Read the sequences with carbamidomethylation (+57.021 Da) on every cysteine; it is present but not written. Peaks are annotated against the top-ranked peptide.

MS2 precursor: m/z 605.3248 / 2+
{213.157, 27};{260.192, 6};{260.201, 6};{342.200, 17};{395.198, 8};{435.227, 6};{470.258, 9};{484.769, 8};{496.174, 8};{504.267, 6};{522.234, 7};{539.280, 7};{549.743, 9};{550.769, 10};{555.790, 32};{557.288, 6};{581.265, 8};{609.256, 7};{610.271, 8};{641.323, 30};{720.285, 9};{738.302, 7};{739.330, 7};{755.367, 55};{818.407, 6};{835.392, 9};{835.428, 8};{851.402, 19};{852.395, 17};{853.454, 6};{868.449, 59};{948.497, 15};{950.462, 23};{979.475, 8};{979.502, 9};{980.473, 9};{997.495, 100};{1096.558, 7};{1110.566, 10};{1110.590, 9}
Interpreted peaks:
  260.20 y2+ +LK
  868.45 y8+
  997.50 y9+ +E
  1096.56 y10+ +V
  213.16 b2+ +LV
  342.20 b3+ +E
  950.46 b9+
  979.48 y9-H2O+
  980.47 y9-NH3+
Candidate: LVEAAEEAHLK - 90%
Mods: none; Chemical formula: C53H88N14O18; Monoisotopic mass: 1208.6401 Da; Mass error: -4.2 ppm; Explained intensity: 42%; Bonds covered: 4 of 10; Protein's organism: Homo sapiens; Stretches of unproven order: A4-H9, L10-K11

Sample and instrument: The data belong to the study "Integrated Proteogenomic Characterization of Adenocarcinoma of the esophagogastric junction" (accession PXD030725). Origin (species): Homo sapiens. Conditions of this sample: material: esophagogastric junction tissue. Proteins were cut into peptides with trypsin. Acquisition was done on autoflex.